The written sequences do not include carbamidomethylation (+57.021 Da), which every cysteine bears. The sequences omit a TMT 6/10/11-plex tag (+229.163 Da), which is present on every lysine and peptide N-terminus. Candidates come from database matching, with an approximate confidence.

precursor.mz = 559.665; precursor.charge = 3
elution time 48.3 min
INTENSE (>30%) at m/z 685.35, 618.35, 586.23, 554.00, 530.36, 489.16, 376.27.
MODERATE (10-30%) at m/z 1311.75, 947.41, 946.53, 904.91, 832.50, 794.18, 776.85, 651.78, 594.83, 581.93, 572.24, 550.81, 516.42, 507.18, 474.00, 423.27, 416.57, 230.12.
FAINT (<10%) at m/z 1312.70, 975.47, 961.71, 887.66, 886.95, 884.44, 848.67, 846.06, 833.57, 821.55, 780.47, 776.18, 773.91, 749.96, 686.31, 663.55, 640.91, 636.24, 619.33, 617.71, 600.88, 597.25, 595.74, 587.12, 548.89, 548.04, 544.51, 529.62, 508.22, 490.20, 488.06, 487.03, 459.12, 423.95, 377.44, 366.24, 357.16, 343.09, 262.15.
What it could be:
* KEDDLNQK: secure, 99%
Chemical formula: C64[13C]12H128N15[15N]3O23
Bonds covered: 5 of 7
Organism: Homo sapiens
Fragment ions: y1 376.27, y3 618.35, y4 2+ 366.24, y5 2+ 423.95, y6 961.71, b3 2+ 416.57, b4 946.53, b4 2+ 474.00, b5 2+ 530.36, b7 2+ 651.78, precursor-H2O 3+ 554.00, y1 isotope 377.44, y3 isotope 619.33

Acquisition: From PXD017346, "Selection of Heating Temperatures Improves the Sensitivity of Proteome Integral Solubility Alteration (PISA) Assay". Source species: Homo sapiens. Sample details: material: cell line lysate. The enzyme used for digestion was trypsin. Fragment spectra were generated by CID and measured on Orbitrap Fusion. The fragment scans are low resolution (about ±0.5 m/z).